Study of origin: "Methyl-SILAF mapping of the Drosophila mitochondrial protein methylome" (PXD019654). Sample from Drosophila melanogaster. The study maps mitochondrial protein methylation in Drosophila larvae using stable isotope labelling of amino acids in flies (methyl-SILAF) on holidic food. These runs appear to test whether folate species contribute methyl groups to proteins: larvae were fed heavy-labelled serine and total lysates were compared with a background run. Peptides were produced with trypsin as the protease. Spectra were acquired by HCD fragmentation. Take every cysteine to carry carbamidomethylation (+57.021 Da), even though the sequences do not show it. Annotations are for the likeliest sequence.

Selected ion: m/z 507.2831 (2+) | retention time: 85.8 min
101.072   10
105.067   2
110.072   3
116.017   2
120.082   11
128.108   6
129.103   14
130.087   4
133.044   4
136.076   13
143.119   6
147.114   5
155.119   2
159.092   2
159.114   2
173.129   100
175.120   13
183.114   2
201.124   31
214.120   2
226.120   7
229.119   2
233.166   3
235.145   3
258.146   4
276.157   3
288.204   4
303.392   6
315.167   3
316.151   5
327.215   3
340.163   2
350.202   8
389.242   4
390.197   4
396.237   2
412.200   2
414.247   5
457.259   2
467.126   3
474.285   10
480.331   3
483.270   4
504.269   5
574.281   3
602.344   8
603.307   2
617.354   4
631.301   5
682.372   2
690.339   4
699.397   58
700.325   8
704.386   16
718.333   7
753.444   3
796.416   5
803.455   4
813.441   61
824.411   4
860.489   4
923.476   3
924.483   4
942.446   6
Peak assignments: 101.072 -> imm Q, 159.092 -> imm W, 173.129 -> a2, 175.120 -> y1, 183.114 -> b2-H2O, 201.124 -> b2, 214.120 -> VN internal, 226.120 -> PQ internal, 288.204 -> y2, 315.167 -> b3, 340.163 -> NPQ internal, 350.202 -> y5++, 412.200 -> PQW internal, 457.259 -> y3-NH3, 474.285 -> y3, 602.344 -> y4, 682.372 -> y5-NH3, 699.397 -> y5, 796.416 -> y6-NH3, 813.441 -> y6
Putative IDs:
- TVNPQWLR, probability 99%
Mods: none
Formula: C46H72N14O12
Theoretical neutral mass: 1012.5454 Da
Observed mass: 1012.552 Da
Stretches of unproven order: T1-V2
Probably co-isolated: RGISCGSVSLDLEK [z=3] - 147.114 -> y1, 276.157 -> y2, 327.215 -> b3, 389.242 -> y3, 414.247 -> b4, 504.269 -> y4, 574.281 -> b5, 617.354 -> y5, 631.301 -> b6, 704.386 -> y6, 718.333 -> b7, 803.455 -> y7